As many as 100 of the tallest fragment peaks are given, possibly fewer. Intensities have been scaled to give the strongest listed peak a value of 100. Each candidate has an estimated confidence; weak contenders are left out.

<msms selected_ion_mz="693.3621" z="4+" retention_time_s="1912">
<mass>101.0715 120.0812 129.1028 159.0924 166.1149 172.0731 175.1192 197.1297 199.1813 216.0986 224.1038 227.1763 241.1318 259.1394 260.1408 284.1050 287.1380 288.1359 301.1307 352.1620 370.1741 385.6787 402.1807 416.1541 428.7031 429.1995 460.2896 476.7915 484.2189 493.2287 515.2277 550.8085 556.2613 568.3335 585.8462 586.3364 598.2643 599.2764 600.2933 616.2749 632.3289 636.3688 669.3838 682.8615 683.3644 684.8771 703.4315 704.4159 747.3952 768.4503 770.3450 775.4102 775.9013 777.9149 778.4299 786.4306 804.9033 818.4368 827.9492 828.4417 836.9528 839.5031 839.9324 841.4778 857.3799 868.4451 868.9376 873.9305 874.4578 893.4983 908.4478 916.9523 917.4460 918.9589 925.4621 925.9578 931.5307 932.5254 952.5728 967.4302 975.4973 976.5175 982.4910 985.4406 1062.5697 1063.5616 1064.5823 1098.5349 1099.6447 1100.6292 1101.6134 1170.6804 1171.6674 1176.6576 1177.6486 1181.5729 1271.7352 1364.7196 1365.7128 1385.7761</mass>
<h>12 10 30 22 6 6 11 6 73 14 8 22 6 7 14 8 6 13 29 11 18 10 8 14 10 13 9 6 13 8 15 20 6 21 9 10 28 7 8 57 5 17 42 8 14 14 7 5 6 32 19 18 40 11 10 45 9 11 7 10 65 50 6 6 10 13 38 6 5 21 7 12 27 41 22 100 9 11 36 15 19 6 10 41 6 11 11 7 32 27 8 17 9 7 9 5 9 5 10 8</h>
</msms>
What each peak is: 175.1192 y(1), 568.3335 y(5), 669.3838 y(6), 768.4503 y(7), 952.5728 y(9), 476.7915 y(9)++, 1099.6447 y(10), 1170.6804 y(11), 585.8462 y(11)++, 1271.7352 y(12), 636.3688 y(12)++, 1385.7761 y(13), 786.4306 y(14)++, 836.9528 y(15)++, 893.4983 y(16)++, 301.1307 b(2), 416.1541 b(3), 515.2277 b(4), 616.2749 b(5), 770.3450 b(7), 385.6787 b(7)++, 857.3799 b(8), 429.1995 b(8)++, 985.4406 b(9), 493.2287 b(9)++, 1098.5349 b(10), 600.2933 b(11)++, 684.8771 y(13)-NH3++, 777.9149 y(14)-NH3++, 827.9492 y(15)-H2O++, 828.4417 y(15)-NH3++, 598.2643 b(5)-H2O, 967.4302 b(9)-H2O, 484.2189 b(9)-H2O++, 1181.5729 b(11)-H2O, 216.0986 internal-SQ, 260.1408 internal-TW-CO, 287.1380 internal-NTA, 288.1359 internal-TW, 352.1620 internal-HDV, 370.1741 internal-PGSQ, 402.1807 internal-TWN, 101.0715 immonium Q, 120.0812 immonium F, 159.0924 immonium W
Possible sequences: {"YHDVTPGSQITWNTAFLAVTGAHKR": "99%"}
Chemical formula: C125H188N36O36
Precursor mass error: +7.4 ppm
Explained intensity: 49%
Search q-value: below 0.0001
Looks chimeric with: LINGEGQGMLMLDKDLATR [z=3] - 227.1763 b(2), 460.2896 y(4), 818.4368 y(7), 931.5307 y(8), 1062.5697 y(9)

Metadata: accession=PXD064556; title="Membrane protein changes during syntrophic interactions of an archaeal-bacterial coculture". Species listed for the study: Nitratidesulfovibrio vulgaris str. Hildenborough and Methanococcus maripaludis S2. Sample conditions: material: whole cells; medium: CCMA medium, anaerobic, 37 °C; time: stationary phase. Cleaved with trypsin. Spectra were acquired by HCD fragmentation; the instrument was Orbitrap Exploris 480.